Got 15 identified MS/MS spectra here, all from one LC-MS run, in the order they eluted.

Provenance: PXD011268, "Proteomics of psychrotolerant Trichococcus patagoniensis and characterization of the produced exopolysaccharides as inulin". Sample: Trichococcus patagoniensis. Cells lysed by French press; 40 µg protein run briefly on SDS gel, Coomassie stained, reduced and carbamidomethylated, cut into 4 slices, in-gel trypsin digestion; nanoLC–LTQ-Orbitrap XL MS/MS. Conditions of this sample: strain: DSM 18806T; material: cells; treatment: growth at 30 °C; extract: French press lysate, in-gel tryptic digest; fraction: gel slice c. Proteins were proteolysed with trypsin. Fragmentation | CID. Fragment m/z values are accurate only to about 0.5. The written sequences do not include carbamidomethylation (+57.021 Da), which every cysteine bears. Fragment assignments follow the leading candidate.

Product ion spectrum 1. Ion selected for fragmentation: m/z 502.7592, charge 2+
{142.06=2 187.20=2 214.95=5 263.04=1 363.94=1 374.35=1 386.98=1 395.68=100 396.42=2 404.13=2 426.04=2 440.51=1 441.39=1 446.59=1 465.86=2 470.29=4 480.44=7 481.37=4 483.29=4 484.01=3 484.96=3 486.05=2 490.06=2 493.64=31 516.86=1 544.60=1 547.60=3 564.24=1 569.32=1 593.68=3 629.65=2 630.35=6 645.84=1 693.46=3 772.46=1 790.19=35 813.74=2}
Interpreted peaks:
214.95  b2
395.68  y7²⁺
493.64  parent-H2O²⁺
790.19  y7
Interpretation: LTPEQAAM[Oxidation]K - 99%
Intensity explained: 70%
Source protein: Phospho-2-dehydro-3-deoxyheptonate aldolase (C8U37_11281, A0A2T5IJ43)
Position in protein: 21-29
Protein's organism: Trichococcus patagoniensis
Residues whose order the peaks leave open: L1-T2, P3-K9

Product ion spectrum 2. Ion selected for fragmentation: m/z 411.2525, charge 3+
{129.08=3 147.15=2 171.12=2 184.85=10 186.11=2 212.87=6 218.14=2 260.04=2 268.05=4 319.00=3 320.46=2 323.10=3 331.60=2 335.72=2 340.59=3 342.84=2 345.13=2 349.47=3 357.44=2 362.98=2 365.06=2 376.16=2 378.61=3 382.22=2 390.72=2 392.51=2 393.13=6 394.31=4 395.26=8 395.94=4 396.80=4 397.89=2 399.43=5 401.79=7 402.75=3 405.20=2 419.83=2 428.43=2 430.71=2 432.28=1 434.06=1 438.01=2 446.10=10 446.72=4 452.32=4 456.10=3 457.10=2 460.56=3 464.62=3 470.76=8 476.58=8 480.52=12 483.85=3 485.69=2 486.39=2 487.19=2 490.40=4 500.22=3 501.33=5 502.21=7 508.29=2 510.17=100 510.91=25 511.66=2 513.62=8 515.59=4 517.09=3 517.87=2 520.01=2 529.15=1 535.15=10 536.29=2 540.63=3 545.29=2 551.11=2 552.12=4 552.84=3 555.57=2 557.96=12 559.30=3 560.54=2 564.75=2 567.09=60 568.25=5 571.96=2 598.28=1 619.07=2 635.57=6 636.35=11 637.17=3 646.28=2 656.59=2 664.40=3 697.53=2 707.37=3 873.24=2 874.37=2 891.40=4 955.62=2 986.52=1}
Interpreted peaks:
184.85  a2
323.10  b3-H2O
446.10  y7²⁺
470.76  b8-NH3²⁺ or b8-H2O²⁺
510.17  y8²⁺
535.15  y4
536.29  y4 isotope
557.96  y9-H2O²⁺
567.09  y9²⁺
891.40  y7
Interpretation: VLKVQEPYKK - 99%
Intensity explained: 43%
Source protein: 3-deoxy-D-arabinoheptulosonate-7-phosphate synthase (C8U37_10596, A0A2T5IN00)
Position in protein: 62-71
Protein's organism: Trichococcus patagoniensis
Residues whose order the peaks leave open: V4-E6, P7-K10

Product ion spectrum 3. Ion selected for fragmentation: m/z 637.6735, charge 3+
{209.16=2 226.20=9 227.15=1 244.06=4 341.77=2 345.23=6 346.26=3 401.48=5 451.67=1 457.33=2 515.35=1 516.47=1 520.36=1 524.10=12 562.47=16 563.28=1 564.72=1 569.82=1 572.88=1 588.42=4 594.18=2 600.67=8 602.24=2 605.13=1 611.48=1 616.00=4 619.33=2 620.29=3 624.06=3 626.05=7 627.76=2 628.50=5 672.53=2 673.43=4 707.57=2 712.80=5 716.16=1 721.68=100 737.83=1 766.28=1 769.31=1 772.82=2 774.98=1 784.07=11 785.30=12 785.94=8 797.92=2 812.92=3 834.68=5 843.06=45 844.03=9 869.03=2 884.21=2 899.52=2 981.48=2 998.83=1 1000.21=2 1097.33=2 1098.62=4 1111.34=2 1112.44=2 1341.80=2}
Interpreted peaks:
345.23  y3
401.48  y7²⁺
524.10  y15³⁺
562.47  y16³⁺
616.00  y12²⁺
721.68  y14²⁺
784.07  b15²⁺
785.30  y15²⁺
843.06  y16²⁺
869.03  b17²⁺
899.52  y17²⁺
1098.62  y10-H2O
Interpretation: LIDKPNGGVSEARNDGLR - 99%
Intensity explained: 62%
Source protein: Glycosyl transferase family 2 (C8U37_102137, A0A2T5IQD4)
Position in protein: 62-79
Protein's organism: Trichococcus patagoniensis
Residues whose order the peaks leave open: P5-N6, G7-E11, A12-D15, G16-L17

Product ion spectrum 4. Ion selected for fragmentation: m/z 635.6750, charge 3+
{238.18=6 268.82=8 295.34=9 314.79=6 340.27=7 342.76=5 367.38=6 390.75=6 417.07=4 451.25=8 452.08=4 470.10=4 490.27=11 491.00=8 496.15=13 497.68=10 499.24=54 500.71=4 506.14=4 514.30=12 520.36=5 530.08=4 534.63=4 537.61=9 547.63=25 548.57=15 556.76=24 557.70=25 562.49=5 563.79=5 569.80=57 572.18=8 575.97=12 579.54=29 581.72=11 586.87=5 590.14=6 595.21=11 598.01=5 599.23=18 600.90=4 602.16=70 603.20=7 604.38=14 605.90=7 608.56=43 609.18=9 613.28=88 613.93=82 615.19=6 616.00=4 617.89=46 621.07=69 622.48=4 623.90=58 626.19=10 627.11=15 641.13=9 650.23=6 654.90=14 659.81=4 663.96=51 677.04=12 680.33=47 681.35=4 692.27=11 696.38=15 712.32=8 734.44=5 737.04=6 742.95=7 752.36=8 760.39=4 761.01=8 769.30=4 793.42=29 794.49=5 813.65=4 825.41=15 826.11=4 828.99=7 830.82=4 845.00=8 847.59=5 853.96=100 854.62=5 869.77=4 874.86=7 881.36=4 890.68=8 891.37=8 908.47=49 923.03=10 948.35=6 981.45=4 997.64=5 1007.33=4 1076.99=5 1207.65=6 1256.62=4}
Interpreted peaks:
238.18  b3-H2O
490.27  b9-H2O²⁺
496.15  b5-H2O
499.24  b9²⁺
514.30  b5
556.76  b10²⁺
569.80  y15³⁺
575.97  y10²⁺
599.23  a6
602.16  y16³⁺
604.38  b11-H2O²⁺
609.18  b6-H2O
613.28  b11²⁺
654.90  b12-H2O²⁺
663.96  b12²⁺
680.33  y6
681.35  y6 isotope
692.27  b13²⁺
696.38  y12²⁺
742.95  b14²⁺
761.01  y13²⁺
793.42  y7
794.49  y7 isotope
825.41  y14²⁺
845.00  y15-H2O²⁺
853.96  y15²⁺
908.47  y8
997.64  b9
1207.65  b11-H2O
Interpretation: TPGEELKNKDITGTVFR - 99%
Intensity explained: 50%
Source protein: S1 motif domain-containing protein (C8U37_10754, A0A2T5ILI3)
Position in protein: 147-163
Protein's organism: Trichococcus patagoniensis
Residues whose order the peaks leave open: L6-K7, N8-K9, V15-R17

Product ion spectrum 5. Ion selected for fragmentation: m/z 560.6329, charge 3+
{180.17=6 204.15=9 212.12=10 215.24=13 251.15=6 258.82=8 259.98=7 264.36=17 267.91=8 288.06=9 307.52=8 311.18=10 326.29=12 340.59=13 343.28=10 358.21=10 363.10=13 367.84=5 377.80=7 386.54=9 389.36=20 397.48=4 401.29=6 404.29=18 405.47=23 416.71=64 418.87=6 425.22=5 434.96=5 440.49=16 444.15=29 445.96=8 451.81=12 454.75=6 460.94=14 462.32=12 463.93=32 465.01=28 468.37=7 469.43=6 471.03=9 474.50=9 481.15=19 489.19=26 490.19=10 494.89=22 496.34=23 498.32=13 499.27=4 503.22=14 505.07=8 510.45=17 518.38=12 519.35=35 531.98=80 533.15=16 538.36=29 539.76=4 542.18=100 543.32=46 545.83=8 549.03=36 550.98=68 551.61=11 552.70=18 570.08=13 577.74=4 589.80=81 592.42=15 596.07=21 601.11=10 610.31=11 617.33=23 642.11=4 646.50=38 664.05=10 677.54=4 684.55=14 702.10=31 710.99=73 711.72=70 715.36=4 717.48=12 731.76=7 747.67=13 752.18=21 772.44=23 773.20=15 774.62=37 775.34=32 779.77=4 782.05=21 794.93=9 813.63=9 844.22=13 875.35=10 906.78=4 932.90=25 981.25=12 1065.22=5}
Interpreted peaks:
288.06  y2
377.80  y7-H2O²⁺
401.29  y3
454.75  b7²⁺
589.80  y10²⁺ or b10²⁺
617.33  b5
646.50  y11²⁺
710.99  y12²⁺
715.36  y6
772.44  y7
775.34  y13²⁺
Interpretation: MQEIDYKGVNTILR - 99%
Intensity explained: 16%
Source protein: V/A-type H+-transporting ATPase subunit C (C8U37_101252, A0A2T5IRG5)
Position in protein: 1-14
Protein's organism: Trichococcus patagoniensis
Residues whose order the peaks leave open: I4-D5, Y6-K7, V9-T11, L13-R14

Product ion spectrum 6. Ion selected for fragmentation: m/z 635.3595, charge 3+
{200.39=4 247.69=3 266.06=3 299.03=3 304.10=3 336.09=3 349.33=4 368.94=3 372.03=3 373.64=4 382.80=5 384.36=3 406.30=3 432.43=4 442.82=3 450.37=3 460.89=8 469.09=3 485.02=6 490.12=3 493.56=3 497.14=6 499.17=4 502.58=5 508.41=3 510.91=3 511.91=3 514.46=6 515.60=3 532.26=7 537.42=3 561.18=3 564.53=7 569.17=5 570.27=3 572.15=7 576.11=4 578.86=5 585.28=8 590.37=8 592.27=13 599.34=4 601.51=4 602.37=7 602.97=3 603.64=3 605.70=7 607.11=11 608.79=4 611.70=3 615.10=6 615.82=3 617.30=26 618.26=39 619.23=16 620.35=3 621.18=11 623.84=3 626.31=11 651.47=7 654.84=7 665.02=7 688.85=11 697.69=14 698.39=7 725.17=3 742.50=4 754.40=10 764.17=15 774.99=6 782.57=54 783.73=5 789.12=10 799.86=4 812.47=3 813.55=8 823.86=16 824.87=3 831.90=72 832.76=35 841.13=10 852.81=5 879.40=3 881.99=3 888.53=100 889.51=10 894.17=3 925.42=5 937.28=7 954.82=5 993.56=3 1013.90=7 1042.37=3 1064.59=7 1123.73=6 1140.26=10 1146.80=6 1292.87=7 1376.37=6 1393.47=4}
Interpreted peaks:
618.26  b12-H2O²⁺
697.69  y12²⁺
764.17  y6
782.57  y14²⁺
831.90  y15²⁺
841.13  b8
888.53  y16²⁺
1140.26  b11
1393.47  y12
Interpretation: KIVGLTNDAEVLNSFRK - 99%
Intensity explained: 37%
Source protein: Putative pyruvate, phosphate dikinase regulatory protein (C8U37_10937, A0A2T5IKC6)
Position in protein: 196-212
Protein's organism: Trichococcus patagoniensis
Residues whose order the peaks leave open: G4-L5, T6-D8, A9-V11, L12-K17

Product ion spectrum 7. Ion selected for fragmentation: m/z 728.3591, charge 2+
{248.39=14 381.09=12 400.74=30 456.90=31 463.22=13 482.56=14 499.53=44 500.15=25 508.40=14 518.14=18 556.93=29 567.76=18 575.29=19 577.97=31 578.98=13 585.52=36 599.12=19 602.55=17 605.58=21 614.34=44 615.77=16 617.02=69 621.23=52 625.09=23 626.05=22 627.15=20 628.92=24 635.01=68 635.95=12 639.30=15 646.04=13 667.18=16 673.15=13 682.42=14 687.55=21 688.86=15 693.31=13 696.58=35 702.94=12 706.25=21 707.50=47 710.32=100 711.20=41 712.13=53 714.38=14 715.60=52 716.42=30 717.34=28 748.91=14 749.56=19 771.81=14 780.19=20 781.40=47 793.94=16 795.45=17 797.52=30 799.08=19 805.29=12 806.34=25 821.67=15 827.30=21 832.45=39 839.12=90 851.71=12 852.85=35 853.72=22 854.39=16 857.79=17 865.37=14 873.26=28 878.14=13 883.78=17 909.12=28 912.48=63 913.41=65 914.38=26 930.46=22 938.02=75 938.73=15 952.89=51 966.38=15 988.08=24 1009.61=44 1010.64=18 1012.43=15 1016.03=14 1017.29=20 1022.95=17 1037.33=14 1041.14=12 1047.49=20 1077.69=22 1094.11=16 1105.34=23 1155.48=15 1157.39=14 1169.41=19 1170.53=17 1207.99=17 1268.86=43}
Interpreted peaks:
500.15  b5-H2O
518.14  b5
599.12  b6-H2O
614.34  y11²⁺
617.02  b6
839.12  y7
938.02  y8
1094.11  b10
Interpretation: EVFAAVDNFTNTK - 90%
Intensity explained: 14%
Source protein: Exopolysaccharide biosynthesis polyprenyl glycosylphosphotransferase (C8U37_106172, A0A2T5IMJ7)
Position in protein: 149-161
Protein's organism: Trichococcus patagoniensis
Residues whose order the peaks leave open: E1-V2, F3-A5, D7-T10, N11-K13

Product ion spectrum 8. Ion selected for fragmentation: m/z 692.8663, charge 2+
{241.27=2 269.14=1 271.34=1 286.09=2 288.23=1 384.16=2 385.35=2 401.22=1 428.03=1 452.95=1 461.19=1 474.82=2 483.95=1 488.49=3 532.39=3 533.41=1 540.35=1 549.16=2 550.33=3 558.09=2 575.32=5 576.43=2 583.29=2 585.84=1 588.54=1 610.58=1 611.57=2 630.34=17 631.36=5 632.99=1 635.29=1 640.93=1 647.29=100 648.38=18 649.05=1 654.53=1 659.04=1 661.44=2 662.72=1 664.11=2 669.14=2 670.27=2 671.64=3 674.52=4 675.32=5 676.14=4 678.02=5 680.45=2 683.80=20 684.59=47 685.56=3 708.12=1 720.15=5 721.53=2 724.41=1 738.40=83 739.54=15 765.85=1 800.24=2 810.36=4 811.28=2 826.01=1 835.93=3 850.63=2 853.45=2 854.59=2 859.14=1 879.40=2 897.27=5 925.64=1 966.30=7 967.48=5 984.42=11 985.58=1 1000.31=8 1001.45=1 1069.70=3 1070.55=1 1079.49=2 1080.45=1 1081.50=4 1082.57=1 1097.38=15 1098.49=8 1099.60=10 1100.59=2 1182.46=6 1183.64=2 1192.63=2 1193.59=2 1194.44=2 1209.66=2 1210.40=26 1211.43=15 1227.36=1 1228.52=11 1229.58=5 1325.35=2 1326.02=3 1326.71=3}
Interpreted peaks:
286.09  b2
384.16  y3-NH3
532.39  b4
533.41  b4 isotope
550.33  y9²⁺
575.32  y5
576.43  y5 isotope
630.34  b5-NH3
631.36  b5-NH3 isotope
647.29  b5
648.38  b5 isotope
683.80  parent-H2O²⁺
738.40  y6
739.54  y6 isotope
810.36  b6
811.28  b6 isotope
853.45  y7
879.40  b7-H2O
897.27  b7
966.30  b8-H2O
984.42  b8
985.58  b8 isotope
1000.31  y8
1001.45  y8 isotope
1081.50  y9-H2O
1082.57  y9-H2O isotope
1097.38  b9
1098.49  b9 isotope
1099.60  y9
1100.59  y9 isotope
1182.46  a10
1192.63  b10-H2O
1193.59  b10-NH3
1194.44  b10-NH3 isotope
1210.40  b10
1211.43  b10 isotope
1228.52  y10
1229.58  y10 isotope
Interpretation: REVFDYSSLIR - 99%
Intensity explained: 72%
Source protein: Purine operon repressor PurR (C8U37_10353, A0A2T5IPD0)
Position in protein: 241-251
Protein's organism: Trichococcus patagoniensis
Residues whose order the peaks leave open: none

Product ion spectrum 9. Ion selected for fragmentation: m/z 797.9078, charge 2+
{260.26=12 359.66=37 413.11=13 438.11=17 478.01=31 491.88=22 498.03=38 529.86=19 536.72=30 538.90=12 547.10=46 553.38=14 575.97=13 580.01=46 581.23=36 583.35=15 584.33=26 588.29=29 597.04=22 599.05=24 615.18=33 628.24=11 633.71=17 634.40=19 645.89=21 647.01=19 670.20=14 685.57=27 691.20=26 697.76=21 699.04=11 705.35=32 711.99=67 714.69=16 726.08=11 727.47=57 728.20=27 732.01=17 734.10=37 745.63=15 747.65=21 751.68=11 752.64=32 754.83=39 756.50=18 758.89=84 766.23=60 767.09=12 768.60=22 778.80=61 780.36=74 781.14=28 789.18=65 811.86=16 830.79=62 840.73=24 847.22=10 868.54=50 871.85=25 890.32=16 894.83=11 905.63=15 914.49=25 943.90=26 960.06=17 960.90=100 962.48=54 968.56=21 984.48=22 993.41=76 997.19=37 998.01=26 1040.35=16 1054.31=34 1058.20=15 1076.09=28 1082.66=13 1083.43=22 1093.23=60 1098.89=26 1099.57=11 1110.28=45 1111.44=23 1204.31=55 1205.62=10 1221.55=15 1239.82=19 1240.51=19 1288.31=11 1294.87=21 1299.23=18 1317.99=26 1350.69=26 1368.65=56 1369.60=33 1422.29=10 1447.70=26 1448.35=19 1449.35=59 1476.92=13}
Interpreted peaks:
634.40  y5
705.35  y6
727.47  b6
789.18  parent-H2O²⁺
868.54  y7
890.32  b7
997.19  y8
998.01  y8 isotope
1110.28  y9
1111.44  y9 isotope
1204.31  b10
1368.65  y11
1369.60  y11 isotope
Interpretation: ILEELEYADQIMK - 99%
Intensity explained: 18%
Source protein: Putative pyruvate, phosphate dikinase regulatory protein (C8U37_10581, A0A2T5IN12)
Position in protein: 228-240
Protein's organism: Trichococcus patagoniensis
Residues whose order the peaks leave open: D9-Q10, I11-K13

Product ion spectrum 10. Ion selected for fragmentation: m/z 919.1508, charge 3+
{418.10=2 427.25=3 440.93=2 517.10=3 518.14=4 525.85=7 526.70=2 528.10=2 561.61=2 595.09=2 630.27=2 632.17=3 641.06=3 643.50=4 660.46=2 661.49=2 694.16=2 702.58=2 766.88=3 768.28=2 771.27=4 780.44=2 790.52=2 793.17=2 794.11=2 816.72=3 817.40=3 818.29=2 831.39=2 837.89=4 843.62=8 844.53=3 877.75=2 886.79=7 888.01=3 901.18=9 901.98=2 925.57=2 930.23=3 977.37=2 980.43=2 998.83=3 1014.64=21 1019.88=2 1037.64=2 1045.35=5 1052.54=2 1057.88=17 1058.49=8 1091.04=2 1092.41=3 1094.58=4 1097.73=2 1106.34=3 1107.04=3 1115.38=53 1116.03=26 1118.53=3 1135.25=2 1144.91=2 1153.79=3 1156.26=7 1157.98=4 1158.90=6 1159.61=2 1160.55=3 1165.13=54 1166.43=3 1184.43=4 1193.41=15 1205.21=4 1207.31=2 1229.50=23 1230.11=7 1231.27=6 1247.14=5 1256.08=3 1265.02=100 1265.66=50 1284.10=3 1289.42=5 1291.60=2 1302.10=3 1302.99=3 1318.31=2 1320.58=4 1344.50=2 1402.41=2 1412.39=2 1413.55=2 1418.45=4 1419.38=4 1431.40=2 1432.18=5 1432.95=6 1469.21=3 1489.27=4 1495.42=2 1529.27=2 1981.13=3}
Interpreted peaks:
427.25  b4
843.62  b16-H2O²⁺
1014.64  y18²⁺
1057.88  y19²⁺
1115.38  y20²⁺
1165.13  y21²⁺
1205.21  b22²⁺
1229.50  y22²⁺
1265.02  y23²⁺
Interpretation: LIAEVDSPTYLDLSADKETLYAISK - 90%
Intensity explained: 44%
Source protein: 6-phosphogluconolactonase (C8U37_105129, A0A2T5IN36)
Position in protein: 35-59
Protein's organism: Trichococcus patagoniensis
Residues whose order the peaks leave open: P8-A22, I23-K25

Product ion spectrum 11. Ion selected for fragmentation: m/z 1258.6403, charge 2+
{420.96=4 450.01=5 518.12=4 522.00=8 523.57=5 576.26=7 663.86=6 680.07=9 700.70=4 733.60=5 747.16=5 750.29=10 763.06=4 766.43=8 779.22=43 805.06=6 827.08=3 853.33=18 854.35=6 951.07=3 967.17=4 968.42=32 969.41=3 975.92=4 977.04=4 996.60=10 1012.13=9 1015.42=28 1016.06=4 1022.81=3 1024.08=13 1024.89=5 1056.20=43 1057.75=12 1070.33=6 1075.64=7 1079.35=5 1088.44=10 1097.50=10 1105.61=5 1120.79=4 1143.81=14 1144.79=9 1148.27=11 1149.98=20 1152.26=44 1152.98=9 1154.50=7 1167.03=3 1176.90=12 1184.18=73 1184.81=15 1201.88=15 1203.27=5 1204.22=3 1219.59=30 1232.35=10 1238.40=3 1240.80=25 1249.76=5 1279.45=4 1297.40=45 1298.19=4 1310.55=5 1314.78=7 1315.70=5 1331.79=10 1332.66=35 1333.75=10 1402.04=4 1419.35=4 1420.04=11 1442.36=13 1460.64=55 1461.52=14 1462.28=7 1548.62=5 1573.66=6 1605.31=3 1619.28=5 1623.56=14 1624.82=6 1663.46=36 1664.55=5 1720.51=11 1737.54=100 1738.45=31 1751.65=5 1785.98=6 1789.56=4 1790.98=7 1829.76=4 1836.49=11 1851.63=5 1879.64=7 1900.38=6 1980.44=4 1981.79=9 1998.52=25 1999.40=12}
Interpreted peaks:
518.12  y5
680.07  b6
766.43  y7
779.22  b7
853.33  y8
854.35  y8 isotope
968.42  y9
969.41  y9 isotope
1024.08  y18²⁺
1056.20  b9
1088.44  y19²⁺
1097.50  y10
1152.26  y20²⁺
1184.18  y11
1201.88  y21²⁺
1219.59  b10
1279.45  y12-H2O
1297.40  y12
1332.66  b11
1333.75  b11 isotope
1442.36  y13-H2O
1460.64  y13
1461.52  y13 isotope
1548.62  b13
1623.56  y14
1663.46  b14
1664.55  b14 isotope
1720.51  y15-NH3
1737.54  y15
1738.45  y15 isotope
1836.49  y16
1851.63  b16
1981.79  b17-NH3
Interpretation: LVQEPLVNYYLSEDSTFSNVAK - 99%
Intensity explained: 61%
Source protein: Glycosyltransferase involved in cell wall biosynthesis (C8U37_10238, A0A2T5IQ25)
Position in protein: 197-218
Protein's organism: Trichococcus patagoniensis
Residues whose order the peaks leave open: P5-L6, S18-K22

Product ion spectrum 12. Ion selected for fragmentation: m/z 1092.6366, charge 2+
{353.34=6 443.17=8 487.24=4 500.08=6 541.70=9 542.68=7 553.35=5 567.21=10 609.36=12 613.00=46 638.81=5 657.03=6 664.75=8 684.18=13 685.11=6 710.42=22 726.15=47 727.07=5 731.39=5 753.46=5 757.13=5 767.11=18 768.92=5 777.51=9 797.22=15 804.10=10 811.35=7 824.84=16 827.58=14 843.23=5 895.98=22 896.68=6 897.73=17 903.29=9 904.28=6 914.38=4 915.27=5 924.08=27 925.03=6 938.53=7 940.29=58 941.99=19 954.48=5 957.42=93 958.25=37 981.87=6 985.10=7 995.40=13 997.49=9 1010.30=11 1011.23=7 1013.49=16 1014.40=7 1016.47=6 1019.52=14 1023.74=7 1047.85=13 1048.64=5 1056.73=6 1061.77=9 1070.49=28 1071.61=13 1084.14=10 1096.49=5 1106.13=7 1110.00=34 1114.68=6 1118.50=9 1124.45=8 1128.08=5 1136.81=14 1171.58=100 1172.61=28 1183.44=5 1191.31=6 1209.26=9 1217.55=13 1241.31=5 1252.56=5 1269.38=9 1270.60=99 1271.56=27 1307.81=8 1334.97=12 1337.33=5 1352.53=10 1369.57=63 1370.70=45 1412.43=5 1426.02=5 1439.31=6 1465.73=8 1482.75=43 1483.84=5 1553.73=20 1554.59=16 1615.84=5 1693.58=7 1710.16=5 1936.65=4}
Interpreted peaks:
684.18  b7-H2O
685.11  b7-H2O isotope
731.39  y6
777.51  y14²⁺
797.22  b8-H2O
914.38  b9
940.29  y17²⁺
957.42  y8
958.25  y8 isotope
995.40  b10-H2O
1013.49  b10 or y18²⁺
1019.52  b19²⁺
1070.49  y9
1071.61  y9 isotope
1096.49  b11-H2O
1171.58  y10
1172.61  y10 isotope
1252.56  y11-H2O
1270.60  y11
1271.56  y11 isotope
1369.57  y12
1370.70  y12 isotope
1465.73  y13-NH3
1482.75  y13
1483.84  y13 isotope
1553.73  y14
1554.59  y14 isotope
Interpretation: ASFPEVALVVTIPEKELLTK - 99%
Intensity explained: 52%
Source protein: Homoserine kinase (thrB, A0A2T5IR07)
Position in protein: 149-168
Protein's organism: Trichococcus patagoniensis
Residues whose order the peaks leave open: A1-F3, P4-V6, P13-E14, K15-T19

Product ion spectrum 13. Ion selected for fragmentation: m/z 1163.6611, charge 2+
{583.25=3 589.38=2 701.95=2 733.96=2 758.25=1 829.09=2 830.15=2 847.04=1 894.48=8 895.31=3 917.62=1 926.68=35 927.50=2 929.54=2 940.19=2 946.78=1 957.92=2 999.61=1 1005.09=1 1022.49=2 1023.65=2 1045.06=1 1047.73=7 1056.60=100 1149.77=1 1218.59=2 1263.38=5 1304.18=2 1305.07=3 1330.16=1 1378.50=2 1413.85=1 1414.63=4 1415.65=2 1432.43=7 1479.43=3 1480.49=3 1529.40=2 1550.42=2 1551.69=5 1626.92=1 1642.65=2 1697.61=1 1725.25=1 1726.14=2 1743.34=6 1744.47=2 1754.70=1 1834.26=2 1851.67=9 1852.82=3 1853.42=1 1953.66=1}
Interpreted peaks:
583.25  y5
829.09  b8-H2O
830.15  b8-H2O isotope
894.48  y8
895.31  y8 isotope
926.68  y17²⁺
1022.49  y9
1056.60  y19²⁺
1263.38  y11
1304.18  b12
1305.07  b12 isotope
1378.50  y12
1432.43  b13
1479.43  y13
1480.49  y13 isotope
1529.40  b14
1851.67  y17
1852.82  y17 isotope
Interpretation: TLPYPGFATDLQQPLTPLLLK - 99%
Intensity explained: 74%
Source protein: UDP-N-acetylglucosamine 1-carboxyvinyltransferase (murA, A0A2T5IF24)
Position in protein: 299-319
Protein's organism: Trichococcus patagoniensis
Residues whose order the peaks leave open: T1-L2, P3-Y4, P5-A8, L11-Q12, L15-T16, P17-K21

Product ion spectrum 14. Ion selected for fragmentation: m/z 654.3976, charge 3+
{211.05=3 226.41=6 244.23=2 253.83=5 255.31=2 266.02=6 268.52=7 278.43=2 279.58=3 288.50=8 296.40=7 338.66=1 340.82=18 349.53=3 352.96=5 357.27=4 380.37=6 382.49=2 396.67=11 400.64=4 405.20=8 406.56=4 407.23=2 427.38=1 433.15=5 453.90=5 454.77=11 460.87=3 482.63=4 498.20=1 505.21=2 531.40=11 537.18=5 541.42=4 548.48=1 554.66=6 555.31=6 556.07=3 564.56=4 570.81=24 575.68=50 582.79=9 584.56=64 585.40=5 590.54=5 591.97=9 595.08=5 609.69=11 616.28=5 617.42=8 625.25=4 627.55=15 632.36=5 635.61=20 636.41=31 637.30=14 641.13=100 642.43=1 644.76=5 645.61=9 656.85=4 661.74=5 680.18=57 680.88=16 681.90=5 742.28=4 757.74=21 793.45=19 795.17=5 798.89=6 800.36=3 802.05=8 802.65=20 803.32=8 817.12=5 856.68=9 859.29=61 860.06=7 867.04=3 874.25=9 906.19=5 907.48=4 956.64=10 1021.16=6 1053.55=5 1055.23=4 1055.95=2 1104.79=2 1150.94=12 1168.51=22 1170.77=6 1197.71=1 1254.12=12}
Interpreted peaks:
340.82  y6²⁺
357.27  y3
407.23  b4
454.77  b9²⁺
570.81  y10²⁺
575.68  b11-H2O²⁺
584.56  b11²⁺
617.42  b6
641.13  b12²⁺
680.18  y6
680.88  b13-H2O²⁺
793.45  y7
802.65  b15²⁺
859.29  b16²⁺
1053.55  y9
1168.51  b11
1197.71  y11
Interpretation: IGVHPIM[Oxidation]GSFLLPLILPK - 99%
Intensity explained: 51%
Source protein: LysR family transcriptional regulator (C8U37_12821, A0A2T5I9I6)
Position in protein: 97-114
Protein's organism: Trichococcus patagoniensis
Residues whose order the peaks leave open: I1-H4, P5-I6, F10-L11, P13-I15, P17-K18

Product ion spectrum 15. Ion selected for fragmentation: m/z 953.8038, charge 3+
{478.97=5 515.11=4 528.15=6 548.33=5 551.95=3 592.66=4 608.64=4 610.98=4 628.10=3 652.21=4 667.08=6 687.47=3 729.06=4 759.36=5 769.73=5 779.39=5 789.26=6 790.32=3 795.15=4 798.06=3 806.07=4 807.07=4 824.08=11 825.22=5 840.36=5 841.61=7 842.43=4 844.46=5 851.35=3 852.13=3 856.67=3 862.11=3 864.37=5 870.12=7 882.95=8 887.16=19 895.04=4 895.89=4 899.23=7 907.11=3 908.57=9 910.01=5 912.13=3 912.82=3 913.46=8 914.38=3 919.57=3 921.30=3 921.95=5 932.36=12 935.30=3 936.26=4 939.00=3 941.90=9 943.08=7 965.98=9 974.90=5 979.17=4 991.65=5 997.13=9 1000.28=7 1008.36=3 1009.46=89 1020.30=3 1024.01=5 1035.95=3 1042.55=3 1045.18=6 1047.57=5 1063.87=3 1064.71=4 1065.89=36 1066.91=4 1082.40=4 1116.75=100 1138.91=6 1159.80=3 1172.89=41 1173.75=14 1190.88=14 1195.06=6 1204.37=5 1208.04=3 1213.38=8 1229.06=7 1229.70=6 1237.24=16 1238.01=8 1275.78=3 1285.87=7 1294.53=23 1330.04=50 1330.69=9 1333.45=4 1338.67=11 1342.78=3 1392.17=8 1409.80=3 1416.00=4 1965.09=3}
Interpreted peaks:
515.11  b5
844.46  y15²⁺
887.16  y24³⁺
965.98  y17²⁺
1009.46  y18²⁺
1047.57  b20²⁺
1065.89  y19²⁺
1116.75  y20²⁺
1172.89  y21²⁺
1294.53  y23²⁺
1330.04  y24²⁺
1965.09  b19
Interpretation: SIANEITLSNEEDGVAHAIEKWAFQS - 99%
Intensity explained: 45%
Source protein: Cof subfamily protein (Haloacid dehalogenase superfamily)/HAD superfamily hydrolase (TIGR01484 family) (C8U37_102174, A0A2T5IQH3)
Position in protein: 252-277
Protein's organism: Trichococcus patagoniensis
Residues whose order the peaks leave open: S1-I2, N4-E5, N10-E11, E12-I19, K21-S26